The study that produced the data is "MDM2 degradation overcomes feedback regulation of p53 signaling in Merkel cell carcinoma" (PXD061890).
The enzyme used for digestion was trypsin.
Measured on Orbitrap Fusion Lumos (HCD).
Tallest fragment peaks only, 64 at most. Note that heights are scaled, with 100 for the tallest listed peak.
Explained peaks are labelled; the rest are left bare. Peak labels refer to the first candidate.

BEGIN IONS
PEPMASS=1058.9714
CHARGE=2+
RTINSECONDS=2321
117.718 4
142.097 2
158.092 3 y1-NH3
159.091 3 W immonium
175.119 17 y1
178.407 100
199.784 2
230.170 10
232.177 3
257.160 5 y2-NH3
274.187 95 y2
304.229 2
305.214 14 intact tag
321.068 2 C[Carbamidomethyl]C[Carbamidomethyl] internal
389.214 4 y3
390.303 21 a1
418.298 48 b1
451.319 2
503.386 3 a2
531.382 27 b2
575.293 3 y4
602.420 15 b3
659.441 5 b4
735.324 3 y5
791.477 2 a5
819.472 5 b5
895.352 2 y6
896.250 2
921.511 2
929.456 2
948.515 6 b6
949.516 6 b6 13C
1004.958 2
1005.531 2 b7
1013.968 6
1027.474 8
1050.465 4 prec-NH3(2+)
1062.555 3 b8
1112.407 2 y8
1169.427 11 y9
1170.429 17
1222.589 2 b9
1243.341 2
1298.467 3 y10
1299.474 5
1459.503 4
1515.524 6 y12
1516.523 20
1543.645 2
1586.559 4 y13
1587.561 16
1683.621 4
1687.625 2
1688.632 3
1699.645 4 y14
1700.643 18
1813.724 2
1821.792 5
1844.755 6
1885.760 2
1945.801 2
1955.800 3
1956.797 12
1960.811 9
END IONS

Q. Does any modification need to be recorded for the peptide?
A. Yes, namely a TMTpro tag on the N-terminus, carbamidomethylation on C5, carbamidomethylation on C9, carbamidomethylation on C10 and carbamidomethylation on C11.

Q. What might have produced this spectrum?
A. [TMTpro]-LLAGC[Carbamidomethyl]EGGC[Carbamidomethyl]C[Carbamidomethyl]C[Carbamidomethyl]WDVR (0.99)

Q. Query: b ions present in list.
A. b1, b2, b3, b4, b5, b6, b7, b8 and b9.

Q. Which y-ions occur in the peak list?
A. y1, y2, y3, y4, y5, y6, y8, y9, y10, y12, y13 and y14.

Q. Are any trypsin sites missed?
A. No missed sites.